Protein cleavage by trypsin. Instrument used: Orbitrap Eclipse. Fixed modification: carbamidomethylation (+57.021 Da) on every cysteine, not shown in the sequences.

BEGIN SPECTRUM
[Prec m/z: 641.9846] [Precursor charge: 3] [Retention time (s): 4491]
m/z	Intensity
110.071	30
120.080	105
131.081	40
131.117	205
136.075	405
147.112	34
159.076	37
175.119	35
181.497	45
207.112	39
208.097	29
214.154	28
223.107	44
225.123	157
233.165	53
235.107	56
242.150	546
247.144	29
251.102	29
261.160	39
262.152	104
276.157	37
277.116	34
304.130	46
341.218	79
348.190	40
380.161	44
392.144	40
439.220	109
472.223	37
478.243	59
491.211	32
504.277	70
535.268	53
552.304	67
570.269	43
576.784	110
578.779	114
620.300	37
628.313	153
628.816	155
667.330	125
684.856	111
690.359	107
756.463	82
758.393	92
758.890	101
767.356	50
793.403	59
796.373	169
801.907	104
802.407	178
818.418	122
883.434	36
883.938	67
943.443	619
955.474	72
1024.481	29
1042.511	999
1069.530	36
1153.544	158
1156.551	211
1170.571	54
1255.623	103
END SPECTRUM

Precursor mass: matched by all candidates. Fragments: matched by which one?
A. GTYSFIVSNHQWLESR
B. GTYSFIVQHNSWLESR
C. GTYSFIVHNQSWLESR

A = GTYSFIVSNHQWLESR. In terms of matched b and y ions, the counts are 18 for A, 13 for B and 13 for C.

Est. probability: 99%
Assignments: 110.071 imm. H, 120.080 imm. F, 131.081 a2+, 136.075 imm. Y, 159.076 b2+, 175.119 y1+, 262.152 y2+, 304.130 b3-H2O+, 348.190 int SFI, 478.243 y7++, 504.277 y4+, 535.268 y8++, 570.269 y9-NH3++, 578.779 y9++, 628.313 y10++, 628.816 y10++ M+1, 684.856 y11++, 690.359 y5+, 758.393 y12++, 758.890 y12++ M+1, 801.907 y13++, 802.407 y13++ M+1, 818.418 y6+, 883.434 y14++, 883.938 y14++ M+1, 955.474 y7+, 1069.530 y8+, 1156.551 y9+, 1255.623 y10+
Another precursor seems to contribute: LQVFEDLYEK (2+, m/z 642.33): 147.112 y1+, 242.150 b2+, 276.157 y2+, 341.218 b3+, 439.220 y3+, 552.304 y4+, 667.330 y5+, 796.373 y6+, 943.443 y7+, 1042.511 y8+, 1170.571 y9+